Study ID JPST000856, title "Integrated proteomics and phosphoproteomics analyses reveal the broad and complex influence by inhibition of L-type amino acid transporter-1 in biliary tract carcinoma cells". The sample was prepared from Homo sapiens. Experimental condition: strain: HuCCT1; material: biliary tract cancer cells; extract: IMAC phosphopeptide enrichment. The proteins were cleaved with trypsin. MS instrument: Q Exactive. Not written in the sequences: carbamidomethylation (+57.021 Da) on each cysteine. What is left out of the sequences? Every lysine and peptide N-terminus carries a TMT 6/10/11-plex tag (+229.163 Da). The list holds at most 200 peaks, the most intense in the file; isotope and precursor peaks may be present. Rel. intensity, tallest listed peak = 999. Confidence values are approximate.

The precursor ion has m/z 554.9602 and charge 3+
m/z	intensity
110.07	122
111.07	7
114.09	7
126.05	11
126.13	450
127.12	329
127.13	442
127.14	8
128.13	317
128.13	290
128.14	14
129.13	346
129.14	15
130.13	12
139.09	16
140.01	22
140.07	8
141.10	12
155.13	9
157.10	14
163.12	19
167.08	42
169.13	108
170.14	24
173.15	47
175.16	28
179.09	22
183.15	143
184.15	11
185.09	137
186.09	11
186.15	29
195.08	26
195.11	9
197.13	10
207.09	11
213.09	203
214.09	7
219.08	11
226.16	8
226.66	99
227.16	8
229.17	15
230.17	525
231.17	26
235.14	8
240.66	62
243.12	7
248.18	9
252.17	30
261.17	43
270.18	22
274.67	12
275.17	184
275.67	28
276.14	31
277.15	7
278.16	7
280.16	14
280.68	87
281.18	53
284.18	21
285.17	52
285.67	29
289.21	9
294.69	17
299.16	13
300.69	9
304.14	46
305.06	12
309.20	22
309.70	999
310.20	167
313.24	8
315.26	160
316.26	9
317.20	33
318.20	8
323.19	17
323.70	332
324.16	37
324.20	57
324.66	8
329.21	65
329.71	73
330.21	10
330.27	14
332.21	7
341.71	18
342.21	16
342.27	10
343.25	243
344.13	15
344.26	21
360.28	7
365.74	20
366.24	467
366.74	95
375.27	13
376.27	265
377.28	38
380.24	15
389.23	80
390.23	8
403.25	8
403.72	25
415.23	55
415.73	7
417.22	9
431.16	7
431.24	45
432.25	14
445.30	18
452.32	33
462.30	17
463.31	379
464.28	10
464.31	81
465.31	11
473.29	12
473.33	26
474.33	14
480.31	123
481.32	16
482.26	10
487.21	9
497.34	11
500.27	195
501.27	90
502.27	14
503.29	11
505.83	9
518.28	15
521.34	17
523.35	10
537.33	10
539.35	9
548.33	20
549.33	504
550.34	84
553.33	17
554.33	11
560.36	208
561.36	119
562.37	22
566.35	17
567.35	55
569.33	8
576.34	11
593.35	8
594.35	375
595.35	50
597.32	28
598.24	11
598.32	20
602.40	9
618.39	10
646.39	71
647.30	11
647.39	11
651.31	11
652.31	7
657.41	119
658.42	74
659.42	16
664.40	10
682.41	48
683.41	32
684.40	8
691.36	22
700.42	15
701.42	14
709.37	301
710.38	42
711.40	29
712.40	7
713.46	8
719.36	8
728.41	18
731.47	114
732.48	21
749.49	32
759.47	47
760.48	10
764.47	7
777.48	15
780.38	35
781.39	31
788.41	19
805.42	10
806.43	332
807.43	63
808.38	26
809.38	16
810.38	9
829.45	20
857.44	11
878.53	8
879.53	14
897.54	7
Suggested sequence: IHS(ph)PIPDMSK
Probability correct: 0.99
Modified residues: phosphorylation on S3
Elemental formula: C65[13C]8H122N15[15N]2O22PS
Precursor mass error: -1.8 ppm
Bond coverage: 8 of 9
Source protein: Zinc finger CCHC domain-containing protein 8 (ZCCHC8, Q6NZY4)
Residues: 656-665
Residues the ladder does not order: P4-I5
Peak assignments: y1 +K = 376.27; y2 +S = 463.31; y3 +M = 594.35; y4 +D = 709.37; y5 +P = 806.43; y5(2+) = 403.72; b1 +I = 343.25; b2 +H = 480.31; b2(2+) = 240.66; b3(2+) +S(ph) = 324.16; b5 +PI = 857.44; y2-H2O = 445.30; y3-H2O = 576.34; y4-H2O = 691.36; y5-H2O = 788.41; b2-H2O = 462.30; b3-H3PO4 = 549.33; b3-H3PO4(2+) = 275.17; b4-H3PO4 = 646.39; b4-H3PO4(2+) = 323.70; b5-H3PO4 = 759.47; b5-H3PO4(2+) = 380.24; a1 = 315.26; a2 = 452.32; a5 = 829.45; int(PD-CO) = 185.09; int(PD) = 213.09; int(MS) = 219.08; int(HS(ph)) = 305.06; int(PDM) = 344.13; int(PDMS) = 431.16; imm H = 110.07; tag ion = 230.17; tag reporter = 126.13; tag reporter = 127.12; tag reporter = 127.13; tag reporter = 127.14; tag reporter = 128.13; tag reporter = 128.13; tag reporter = 128.14; tag reporter = 129.13; tag reporter = 129.14; tag reporter = 130.13; imm H isotope = 111.07; int(PD-CO) isotope = 186.09; int(PD) isotope = 214.09; tag ion isotope = 231.17; b3-H3PO4(2+) isotope = 275.67; a1 isotope = 316.26; b4-H3PO4(2+) isotope = 324.20; b3(2+) isotope = 324.66; b1 isotope = 344.26; y1 isotope = 377.28; y2 isotope = 464.31; y2 2nd isotope = 465.31; b2 isotope = 481.32; b3-H3PO4 isotope = 550.34; y3 isotope = 595.35; b4-H3PO4 isotope = 647.39; y4 isotope = 710.38; b5-H3PO4 isotope = 760.48; y5 isotope = 807.43